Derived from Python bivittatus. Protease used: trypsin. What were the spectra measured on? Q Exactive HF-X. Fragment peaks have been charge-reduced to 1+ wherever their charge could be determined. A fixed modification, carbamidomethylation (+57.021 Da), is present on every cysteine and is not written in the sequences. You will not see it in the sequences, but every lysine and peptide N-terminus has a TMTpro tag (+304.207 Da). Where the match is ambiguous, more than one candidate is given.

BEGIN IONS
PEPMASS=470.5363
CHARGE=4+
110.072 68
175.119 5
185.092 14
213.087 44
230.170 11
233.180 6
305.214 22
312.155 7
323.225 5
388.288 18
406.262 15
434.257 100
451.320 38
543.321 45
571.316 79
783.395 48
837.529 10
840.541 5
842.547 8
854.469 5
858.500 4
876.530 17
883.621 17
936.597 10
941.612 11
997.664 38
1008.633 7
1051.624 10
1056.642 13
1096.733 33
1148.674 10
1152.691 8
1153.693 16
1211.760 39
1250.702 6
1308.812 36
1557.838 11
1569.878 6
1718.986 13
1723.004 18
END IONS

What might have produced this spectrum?
EHPDVNKK
How sure: very strong

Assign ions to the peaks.
| m/z | ion |
|---|---|
| 434.257 | b1 |
| 571.316 | b2 |
| 110.072 | Imm-H |
| 783.395 | b4 |
| 543.321 | a2 |
| 213.087 | internal-PD |
| 1211.760 | y5 |
| 451.320 | y1 |
| 997.664 | y3 |
| 1308.812 | y6 |
| 1096.733 | y4 |
| 305.214 | cleaved tag |
| 883.621 | y2 |
| 406.262 | a1 |
| 185.092 | internal-PD-CO |
| 312.155 | internal-PDV |
| 858.500 | internal-PDVNK |

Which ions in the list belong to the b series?
b1, b2 and b4.